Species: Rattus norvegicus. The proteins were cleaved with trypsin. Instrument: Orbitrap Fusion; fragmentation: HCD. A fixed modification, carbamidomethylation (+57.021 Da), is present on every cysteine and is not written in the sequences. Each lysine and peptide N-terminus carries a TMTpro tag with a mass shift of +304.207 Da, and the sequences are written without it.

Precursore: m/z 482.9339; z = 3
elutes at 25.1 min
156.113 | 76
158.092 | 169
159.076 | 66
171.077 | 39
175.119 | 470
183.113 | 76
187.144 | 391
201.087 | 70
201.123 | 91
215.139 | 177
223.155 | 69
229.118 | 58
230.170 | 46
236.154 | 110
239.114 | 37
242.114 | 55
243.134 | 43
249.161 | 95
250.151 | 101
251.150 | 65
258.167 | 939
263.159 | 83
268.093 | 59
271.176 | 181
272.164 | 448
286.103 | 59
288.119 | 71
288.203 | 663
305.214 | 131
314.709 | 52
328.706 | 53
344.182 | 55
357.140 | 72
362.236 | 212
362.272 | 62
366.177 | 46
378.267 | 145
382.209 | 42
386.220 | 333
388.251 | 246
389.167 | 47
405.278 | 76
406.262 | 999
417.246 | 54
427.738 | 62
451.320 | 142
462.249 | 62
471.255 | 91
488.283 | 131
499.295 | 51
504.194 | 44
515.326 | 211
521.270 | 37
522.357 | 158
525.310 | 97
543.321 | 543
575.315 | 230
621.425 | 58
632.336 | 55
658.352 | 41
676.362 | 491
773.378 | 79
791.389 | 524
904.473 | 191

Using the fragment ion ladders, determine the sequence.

The precursor ion (m/z 482.9339, charge 3+) has a neutral mass of 1445.780 Da.

y ladder, read from the C-terminal end, beginning with water plus a proton (19.018):
y1 175.119: +156.101 = R
y2 288.203: +113.084 = L/I
y3 417.246: +129.043 = E
y4 488.283: +71.037 = A
y5 575.315: +87.032 = S
y6 676.362: +101.047 = T
y7 791.389: +115.027 = D
y8 904.473: +113.084 = L/I
Whole peptide (MH+) minus the last y ion: 542.31 = a gap (could be H + T, after taking off the terminal +304.21, in either order)

b series (read from the N-terminus; start 1.007, a proton):
b1 406.262: +405.255 = T with the terminal +304.21
b2 543.321: +137.059 = H

The peptide THLDTSAELR is the match, with a theoretical mass of 1445.780 Da. The mass differences alone cannot distinguish L from I.

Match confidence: very strong, 99%
Interpreted peaks: y1 = 175.119; y2 = 288.203; y3 = 417.246; y4 = 488.283; y5 = 575.315; y6 = 676.362; y7 = 791.389; y8 = 904.473; y9++ = 521.270; b1 = 406.262; b2 = 543.321; b2++ = 272.164; b3++ = 328.706; b4++ = 386.220; y1-NH3 = 158.092; y2-NH3 = 271.176; y4-NH3 = 471.255; y6-H2O = 658.352; y7-H2O = 773.378; b2-H2O = 525.310; b2-H2O++ = 263.159; b5-H2O++ = 427.738; a1 = 378.267; a2 = 515.326; internal SA = 159.076; internal AE = 201.087; internal LD-CO = 201.123; internal EL-CO = 215.139; internal HL-CO = 223.155; internal LD = 229.118; internal EL = 243.134; internal HL = 251.150; internal SAE = 288.119; internal HLD = 366.177; internal TSAE = 389.167; whole tag = 305.214